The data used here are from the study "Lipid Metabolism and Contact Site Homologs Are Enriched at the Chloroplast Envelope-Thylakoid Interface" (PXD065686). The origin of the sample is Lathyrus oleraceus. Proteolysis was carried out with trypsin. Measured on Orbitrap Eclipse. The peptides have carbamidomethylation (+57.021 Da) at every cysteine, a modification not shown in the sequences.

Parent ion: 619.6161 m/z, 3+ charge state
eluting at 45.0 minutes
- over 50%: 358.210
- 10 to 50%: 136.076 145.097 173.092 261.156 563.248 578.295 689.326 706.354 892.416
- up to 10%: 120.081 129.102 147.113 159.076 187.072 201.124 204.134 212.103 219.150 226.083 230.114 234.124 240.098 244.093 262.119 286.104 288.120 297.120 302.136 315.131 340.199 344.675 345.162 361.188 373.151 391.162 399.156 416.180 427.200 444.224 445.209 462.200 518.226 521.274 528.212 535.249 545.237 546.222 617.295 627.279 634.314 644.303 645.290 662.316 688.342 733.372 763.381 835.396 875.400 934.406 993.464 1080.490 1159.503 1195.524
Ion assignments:
120.081,F immonium
129.102,y1-H2O
136.076,Y immonium
145.097,a2
147.113,y1
159.076,internal TG
173.092,b2
187.072,internal GE
204.134,y2
212.103,internal PGG
226.083,internal EN-H2O
234.124,internal NF-CO
244.093,internal EN
261.156,y3
262.119,internal NF
288.120,internal TGE
297.120,internal AEN-H2O
302.136,b3
315.131,internal AEN
340.199,y4-H2O
358.210,y4
361.188,internal NFV
373.151,internal ENF-H2O
391.162,internal ENF
399.156,b4-NH3
416.180,b4
462.200,internal AENF
521.274,y5
535.249,a5
545.237,b5-H2O
546.222,b5-NH3
563.248,b5
578.295,y6
644.303,b6-H2O
645.290,b6-NH3
662.316,b6
689.326,y7-NH3
706.354,y7
835.396,y8
892.416,y9
993.464,y10
1080.490,y11
1195.524,y12
Call: TAENFVN(deam)STGEQGYPGGK, 98%
Formula: C79H117N21O31 | Intensity explained: 85% | Cleavages seen: 16 of 17 | Measured neutral mass: 1855.826 Da | Order not fixed by the main ion series: T1-A2